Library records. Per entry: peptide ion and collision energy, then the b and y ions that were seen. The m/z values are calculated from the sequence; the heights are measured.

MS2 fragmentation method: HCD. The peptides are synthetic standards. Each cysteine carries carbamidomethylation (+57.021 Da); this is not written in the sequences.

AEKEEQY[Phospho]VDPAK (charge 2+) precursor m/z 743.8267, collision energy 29
147.113[130] y1
201.087[40] b2
218.150[50] y2
315.203[999] y3
329.182[30] b3
430.230[100] y4
458.225[120] b4
529.298[30] y5
587.267[80] b5
643.787[380] y10^2
708.308[50] y11^2
715.326[30] b6
772.328[70] y6
900.386[60] y7
958.355[50] b7
1029.429[100] y8
1057.424[80] b8
1158.471[160] y9
1172.451[739] b9
1286.566[40] y10
1340.541[80] b11

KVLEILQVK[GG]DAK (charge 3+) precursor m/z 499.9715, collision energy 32
147.113[80] y1
218.150[330] y2
228.171[30] b2
288.161[10] y4^2
333.177[200] y3
337.695[50] y5^2
341.255[70] b3
348.736[30] b6^2
401.725[10] y6^2
458.267[20] y7^2
462.300[10] b8^2
470.297[280] b4
575.315[649] y4
583.381[999] b5
674.383[699] y5
676.401[20] b11^2
696.465[350] b6
802.442[380] y6
824.524[140] b7
915.526[110] y7
923.592[60] b8
1028.610[30] y8
1157.652[20] y9

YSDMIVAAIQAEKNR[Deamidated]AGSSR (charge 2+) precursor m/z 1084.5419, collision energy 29
366.130[250] b3
406.204[90] y4
477.242[100] y5
497.170[270] b4
610.254[250] b5
694.866[90] y13^2
709.323[80] b6
730.384[80] y14^2
748.370[120] y7
779.918[240] y15^2
780.360[110] b7
851.397[260] b8
876.465[70] y8
901.981[100] y17^2
1005.507[90] y9
1076.544[999] y10
1204.603[430] y11
1317.687[360] y12
1388.724[310] y13
1459.761[380] y14
1558.830[110] y15

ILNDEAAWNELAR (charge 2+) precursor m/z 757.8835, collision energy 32
175.119[180] y1
227.175[420] b2
246.156[130] y2
341.218[90] b3
359.240[150] y3
456.245[80] b4
488.283[120] y4
585.288[70] b5
602.326[460] y5
656.325[10] b6
788.405[869] y6
859.442[999] y7
930.479[949] y8
1059.522[470] y9
1156.527[20] b10
1174.549[470] y10
1288.592[969] y11
1401.676[100] y12